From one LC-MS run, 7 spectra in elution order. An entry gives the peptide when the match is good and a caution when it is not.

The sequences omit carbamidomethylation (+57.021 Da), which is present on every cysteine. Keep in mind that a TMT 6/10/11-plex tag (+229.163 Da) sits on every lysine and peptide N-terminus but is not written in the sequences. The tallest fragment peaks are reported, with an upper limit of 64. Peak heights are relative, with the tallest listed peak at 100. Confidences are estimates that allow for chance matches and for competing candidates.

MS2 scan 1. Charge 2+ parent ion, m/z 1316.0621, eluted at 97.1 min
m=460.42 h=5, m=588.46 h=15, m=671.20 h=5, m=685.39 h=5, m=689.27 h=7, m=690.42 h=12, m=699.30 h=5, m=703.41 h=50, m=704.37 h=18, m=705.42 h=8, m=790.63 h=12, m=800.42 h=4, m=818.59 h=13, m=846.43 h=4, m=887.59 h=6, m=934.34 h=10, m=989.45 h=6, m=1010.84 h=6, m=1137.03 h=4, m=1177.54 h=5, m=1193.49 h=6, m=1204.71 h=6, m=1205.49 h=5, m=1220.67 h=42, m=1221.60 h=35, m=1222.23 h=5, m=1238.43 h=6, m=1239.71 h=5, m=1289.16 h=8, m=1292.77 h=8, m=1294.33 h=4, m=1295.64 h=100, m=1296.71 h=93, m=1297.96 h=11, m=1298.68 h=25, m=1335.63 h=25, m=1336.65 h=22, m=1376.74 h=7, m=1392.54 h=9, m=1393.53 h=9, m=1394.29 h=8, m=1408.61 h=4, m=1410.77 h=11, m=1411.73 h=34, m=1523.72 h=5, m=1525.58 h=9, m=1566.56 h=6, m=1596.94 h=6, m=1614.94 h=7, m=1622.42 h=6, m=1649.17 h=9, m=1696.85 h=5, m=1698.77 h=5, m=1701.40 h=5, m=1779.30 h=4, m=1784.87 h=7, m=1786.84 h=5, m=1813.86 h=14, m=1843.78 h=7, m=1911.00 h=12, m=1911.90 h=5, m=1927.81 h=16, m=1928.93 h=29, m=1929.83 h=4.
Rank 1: ETQDSGSGNDDGGFSEEWEAQR selected as M+1
P(correct): 98%
Modifications: only the fixed ones
Formula: C104[13C]4H157N30[15N]O46
Share of listed intensity explained: 63%
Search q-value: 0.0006
Fragment annotation:
689.27,y5
818.59,y6
1238.43,y10
1295.64,y11
1410.77,y12
1525.58,y13
1696.85,y15
1927.81,y18
460.42,b2
588.46,b3
703.41,b4
790.63,b5
934.34,b7
1220.67,b10
1335.63,b11
1392.54,b12
1596.94,b14
800.42,y6-18
1393.53,y12-17
685.39,b4-18
1784.87,a16
704.37,b4 M+1
1221.60,b10 M+1
1296.71,y11 M+1
1336.65,b11 M+1

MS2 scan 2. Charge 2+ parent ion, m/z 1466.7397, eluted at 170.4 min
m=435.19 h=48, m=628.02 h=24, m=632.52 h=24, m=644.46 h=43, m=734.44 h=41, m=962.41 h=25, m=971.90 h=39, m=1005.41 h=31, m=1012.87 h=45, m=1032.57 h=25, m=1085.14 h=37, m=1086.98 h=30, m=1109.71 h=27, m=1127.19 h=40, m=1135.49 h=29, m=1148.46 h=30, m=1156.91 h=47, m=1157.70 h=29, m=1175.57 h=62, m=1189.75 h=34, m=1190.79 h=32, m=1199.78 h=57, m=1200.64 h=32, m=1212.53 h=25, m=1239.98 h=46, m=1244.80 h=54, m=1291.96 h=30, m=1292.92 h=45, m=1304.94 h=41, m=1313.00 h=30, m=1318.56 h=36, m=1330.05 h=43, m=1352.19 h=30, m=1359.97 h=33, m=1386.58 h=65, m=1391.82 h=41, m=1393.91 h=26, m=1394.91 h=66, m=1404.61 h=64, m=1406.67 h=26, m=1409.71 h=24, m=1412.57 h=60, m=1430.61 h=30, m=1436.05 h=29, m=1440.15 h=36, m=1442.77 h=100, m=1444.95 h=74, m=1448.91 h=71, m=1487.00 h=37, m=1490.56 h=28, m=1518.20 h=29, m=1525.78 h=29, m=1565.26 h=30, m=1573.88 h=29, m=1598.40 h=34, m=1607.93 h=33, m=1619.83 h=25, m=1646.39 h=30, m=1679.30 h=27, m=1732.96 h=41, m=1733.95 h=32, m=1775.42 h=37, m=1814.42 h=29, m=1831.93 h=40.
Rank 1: DGELPVEDDIDLSDVELDDLEK selected as M+1
P(correct): 70%
Fragment annotation:
1189.75,y8
1304.94,y9
1391.82,y10
1619.83,y12
1732.96,y13
644.46,b4
1199.78,b9
1409.71,b11-18
1190.79,y8 M+1
1200.64,b9 M+1
1733.95,y13 M+1

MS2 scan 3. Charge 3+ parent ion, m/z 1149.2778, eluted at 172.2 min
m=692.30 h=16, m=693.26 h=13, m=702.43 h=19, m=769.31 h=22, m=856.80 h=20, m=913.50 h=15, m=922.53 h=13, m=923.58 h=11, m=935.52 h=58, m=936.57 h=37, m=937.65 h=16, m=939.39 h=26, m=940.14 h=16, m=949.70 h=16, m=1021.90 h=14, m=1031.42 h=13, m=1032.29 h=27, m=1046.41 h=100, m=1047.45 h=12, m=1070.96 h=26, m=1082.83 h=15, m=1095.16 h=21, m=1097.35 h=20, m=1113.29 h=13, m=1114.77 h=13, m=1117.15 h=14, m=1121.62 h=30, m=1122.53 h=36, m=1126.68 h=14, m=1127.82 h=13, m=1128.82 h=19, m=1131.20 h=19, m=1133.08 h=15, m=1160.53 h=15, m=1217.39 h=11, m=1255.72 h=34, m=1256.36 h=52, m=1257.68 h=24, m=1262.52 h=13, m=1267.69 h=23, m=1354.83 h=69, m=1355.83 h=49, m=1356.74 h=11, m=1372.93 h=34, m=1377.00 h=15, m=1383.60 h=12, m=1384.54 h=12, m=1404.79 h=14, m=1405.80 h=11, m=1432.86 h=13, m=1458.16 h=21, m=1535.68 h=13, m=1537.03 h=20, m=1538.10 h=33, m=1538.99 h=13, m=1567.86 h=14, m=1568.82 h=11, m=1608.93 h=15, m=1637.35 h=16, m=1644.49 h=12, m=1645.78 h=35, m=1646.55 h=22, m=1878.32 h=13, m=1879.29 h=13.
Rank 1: GLMGNPICSPQYWKPSTFGGEVGFK selected as M+1
P(correct): 90%
Other possibilities: GLMGN(+0.98)PICSPQYWKPSTFGGEVGFK - 5%
Deamidation and a 13C precursor both add about 1 Da.
Modifications: only the fixed ones
Formula: C150[13C]12H245N34[15N]3O41S2
Share of listed intensity explained: 32%
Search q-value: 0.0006
Fragment annotation for the leading candidate:
922.53,y7
1257.68,y10
1354.83,y11
856.80,y12(2+)
949.70,y13(2+)
1031.42,y14(2+)
1458.16,y22(2+)
702.43,b5
1256.36,b10
1384.54,b11
1046.41,b14(2+)
1262.52,b18(2+)
1383.60,b21(2+)
1535.68,b24(2+)
1355.83,y11 M+1

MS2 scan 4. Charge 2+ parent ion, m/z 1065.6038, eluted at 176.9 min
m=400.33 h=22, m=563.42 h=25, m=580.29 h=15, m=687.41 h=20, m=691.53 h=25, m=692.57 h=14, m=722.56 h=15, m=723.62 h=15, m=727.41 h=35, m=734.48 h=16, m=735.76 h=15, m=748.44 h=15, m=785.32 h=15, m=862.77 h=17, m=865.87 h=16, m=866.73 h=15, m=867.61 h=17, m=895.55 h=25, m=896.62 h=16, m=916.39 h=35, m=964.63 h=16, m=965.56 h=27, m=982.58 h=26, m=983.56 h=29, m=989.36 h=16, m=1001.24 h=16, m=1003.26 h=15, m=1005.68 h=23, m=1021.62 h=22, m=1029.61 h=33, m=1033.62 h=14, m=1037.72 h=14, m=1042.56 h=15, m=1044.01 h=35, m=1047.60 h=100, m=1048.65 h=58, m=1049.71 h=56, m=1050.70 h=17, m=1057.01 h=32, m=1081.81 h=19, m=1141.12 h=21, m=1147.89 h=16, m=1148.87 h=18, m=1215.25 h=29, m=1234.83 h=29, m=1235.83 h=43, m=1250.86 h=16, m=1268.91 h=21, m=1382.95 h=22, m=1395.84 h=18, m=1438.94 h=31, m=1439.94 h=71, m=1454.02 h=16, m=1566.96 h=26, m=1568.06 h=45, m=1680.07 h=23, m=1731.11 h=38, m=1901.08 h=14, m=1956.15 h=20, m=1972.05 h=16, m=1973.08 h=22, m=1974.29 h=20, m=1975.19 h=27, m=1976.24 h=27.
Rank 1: GLYQGFSVSVQGIIIYR selected as M+1
P(correct): 95%
Other possibilities: GLYQGFSVSVQ(+0.98)GIIIYR - 5%
Deamidation and a 13C precursor both add about 1 Da.
Modifications: only the fixed ones
Formula: C97[13C]4H158N23[15N]O26
Share of listed intensity explained: 29%
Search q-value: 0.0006
Fragment annotation for the leading candidate:
734.48,y6
1048.65,y9
1147.89,y10
1234.83,y11
1438.94,y13
1566.96,y14
400.33,b2
563.42,b3
748.44,b5
895.55,b6
982.58,b7
1081.81,b8
1395.84,b11
964.63,b7-18
965.56,b7-17
867.61,a6
691.53,b4 or y12(2+)
1057.01,precursor-17(2+)
896.62,b6 M+1

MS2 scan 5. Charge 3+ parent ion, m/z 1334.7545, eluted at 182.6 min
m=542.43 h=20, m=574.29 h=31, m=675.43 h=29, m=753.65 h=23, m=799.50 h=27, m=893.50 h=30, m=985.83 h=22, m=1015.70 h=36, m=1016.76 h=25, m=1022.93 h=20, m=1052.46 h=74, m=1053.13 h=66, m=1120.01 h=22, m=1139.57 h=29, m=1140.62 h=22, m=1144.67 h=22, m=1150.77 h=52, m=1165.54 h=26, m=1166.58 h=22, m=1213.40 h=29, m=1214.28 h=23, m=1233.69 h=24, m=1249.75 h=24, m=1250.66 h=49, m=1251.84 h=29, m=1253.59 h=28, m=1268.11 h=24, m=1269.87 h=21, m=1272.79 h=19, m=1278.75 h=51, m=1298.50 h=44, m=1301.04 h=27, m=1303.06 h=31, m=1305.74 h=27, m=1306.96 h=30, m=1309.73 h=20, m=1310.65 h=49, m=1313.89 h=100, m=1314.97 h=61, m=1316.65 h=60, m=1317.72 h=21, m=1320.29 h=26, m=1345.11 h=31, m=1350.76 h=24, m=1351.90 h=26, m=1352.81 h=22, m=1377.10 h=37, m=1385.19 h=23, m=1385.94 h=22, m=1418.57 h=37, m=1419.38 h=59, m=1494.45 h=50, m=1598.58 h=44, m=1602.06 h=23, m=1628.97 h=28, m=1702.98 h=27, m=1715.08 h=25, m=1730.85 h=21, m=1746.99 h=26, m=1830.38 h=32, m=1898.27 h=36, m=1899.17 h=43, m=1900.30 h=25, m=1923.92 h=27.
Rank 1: LAGAWASEAYTPQGLKPVSTEAPPIIFATPTK selected as M+2
P(correct): 75%
Other possibilities: LAGAWASEAYTPQ(+0.98)GLKPVSTEAPPIIFATPTK selected as M+1 - 15%
Deamidation and a 13C precursor both add about 1 Da.
Fragment annotation for the leading candidate:
574.29,y3
675.43,y4
893.50,y6
1313.89,y10
1898.27,y16
1213.40,y19(2+)
542.43,b4
799.50,b6
1015.70,b8
1249.75,b10
1350.76,b11
1052.46,b16(2+)
1120.01,y8 or y17-17(2+)
1016.76,b8 M+1
1314.97,y10 M+1
1899.17,y16 M+1

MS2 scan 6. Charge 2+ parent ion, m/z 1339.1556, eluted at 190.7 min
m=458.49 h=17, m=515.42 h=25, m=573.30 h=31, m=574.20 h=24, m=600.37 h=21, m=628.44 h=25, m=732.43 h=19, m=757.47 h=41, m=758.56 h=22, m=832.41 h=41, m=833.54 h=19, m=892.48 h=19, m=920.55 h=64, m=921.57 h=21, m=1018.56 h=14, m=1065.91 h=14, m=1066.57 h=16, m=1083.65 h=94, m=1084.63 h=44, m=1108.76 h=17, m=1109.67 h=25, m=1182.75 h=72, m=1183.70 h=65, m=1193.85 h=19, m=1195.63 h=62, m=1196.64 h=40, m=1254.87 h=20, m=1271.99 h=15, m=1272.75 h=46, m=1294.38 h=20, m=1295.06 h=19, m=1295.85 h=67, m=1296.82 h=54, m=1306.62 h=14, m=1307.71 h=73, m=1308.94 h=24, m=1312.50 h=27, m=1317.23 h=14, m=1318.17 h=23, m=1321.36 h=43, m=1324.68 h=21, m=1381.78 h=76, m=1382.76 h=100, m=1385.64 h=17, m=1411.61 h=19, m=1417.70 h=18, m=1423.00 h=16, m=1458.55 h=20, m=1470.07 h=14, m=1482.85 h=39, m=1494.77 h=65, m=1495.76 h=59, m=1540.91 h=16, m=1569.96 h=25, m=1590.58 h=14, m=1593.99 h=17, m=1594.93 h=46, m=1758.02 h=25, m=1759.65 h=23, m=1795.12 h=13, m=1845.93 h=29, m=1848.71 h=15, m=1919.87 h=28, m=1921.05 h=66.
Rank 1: DLGLEYYVIGESFETSAPWDR selected as M+1
P(correct): 99%
Modifications: only the fixed ones
Formula: C120[13C]4H179N26[15N]O39
Share of listed intensity explained: 54%
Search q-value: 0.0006
Fragment annotation:
573.30,y4
832.41,y7
1108.76,y9
1195.63,y10
1324.68,y11
1381.78,y12
1494.77,y13
1919.87,y16
458.49,b2
515.42,b3
628.44,b4
757.47,b5
920.55,b6
1083.65,b7
1182.75,b8
1295.85,b9
1306.62,y11-18
1066.57,b7-17
892.48,a6
1540.91,a12
758.56,b5 M+1
833.54,y7 M+1
921.57,b6 M+1
1084.63,b7 M+1
1183.70,b8 M+1
1196.64,y10 M+1
1296.82,b9 M+1
1495.76,y13 M+1

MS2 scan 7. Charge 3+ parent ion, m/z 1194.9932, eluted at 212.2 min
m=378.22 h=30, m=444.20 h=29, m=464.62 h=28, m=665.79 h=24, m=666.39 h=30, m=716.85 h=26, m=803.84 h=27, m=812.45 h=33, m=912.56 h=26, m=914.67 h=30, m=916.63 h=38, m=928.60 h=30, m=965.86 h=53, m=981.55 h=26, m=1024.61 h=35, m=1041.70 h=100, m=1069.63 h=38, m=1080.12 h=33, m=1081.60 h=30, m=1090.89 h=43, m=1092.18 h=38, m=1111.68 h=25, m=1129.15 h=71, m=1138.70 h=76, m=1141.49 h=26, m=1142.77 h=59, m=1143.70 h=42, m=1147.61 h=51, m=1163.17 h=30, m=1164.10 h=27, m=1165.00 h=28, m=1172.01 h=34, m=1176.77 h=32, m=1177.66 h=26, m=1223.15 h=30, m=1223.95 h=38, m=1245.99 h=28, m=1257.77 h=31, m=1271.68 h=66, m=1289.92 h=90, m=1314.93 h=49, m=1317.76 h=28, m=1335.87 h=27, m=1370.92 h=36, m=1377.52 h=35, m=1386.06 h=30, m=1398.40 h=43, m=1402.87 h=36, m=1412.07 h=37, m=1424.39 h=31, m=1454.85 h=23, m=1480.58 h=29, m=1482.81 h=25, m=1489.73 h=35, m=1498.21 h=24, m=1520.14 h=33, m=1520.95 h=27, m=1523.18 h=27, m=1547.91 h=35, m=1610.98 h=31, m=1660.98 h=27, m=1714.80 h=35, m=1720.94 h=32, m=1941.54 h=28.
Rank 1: DGSIPLPAEILAGGCAGGSQ(+0.98)VIFTNPLEIVK
P(correct): 55%
Other possibilities: DGSIPLPAEILAGGCAGGSQVIFTNPLEIVK selected as M+1 - 25%
Deamidation and a 13C precursor both add about 1 Da.
Fragment annotation for the leading candidate:
464.62,y6(2+)
1041.70,y7
1142.77,y8
1289.92,y9
1402.87,y10
916.63,y15(2+)
1547.91,y28(2+)
812.45,b6
1335.87,b11
1090.89,b21(2+)
1147.61,b22(2+)
1271.68,b24(2+)
1377.52,b26(2+)
1498.21,b28(2+)
1317.76,b11-18
1138.70,b22-18(2+)
1143.70,y8 M+1

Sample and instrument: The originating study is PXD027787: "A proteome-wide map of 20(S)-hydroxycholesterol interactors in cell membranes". The origin of the sample is Mus musculus. Sample conditions: strain: NIH3T3; material: cell lysate; extract: biotinylated 20(S)-hydroxycholesterol probe pulldown; method: TMT10plex labelling, real-time search. The proteins underwent trypsin digestion. The peptide ions were fragmented by CID. Fragments were measured at unit resolution, so match them within 0.5 m/z.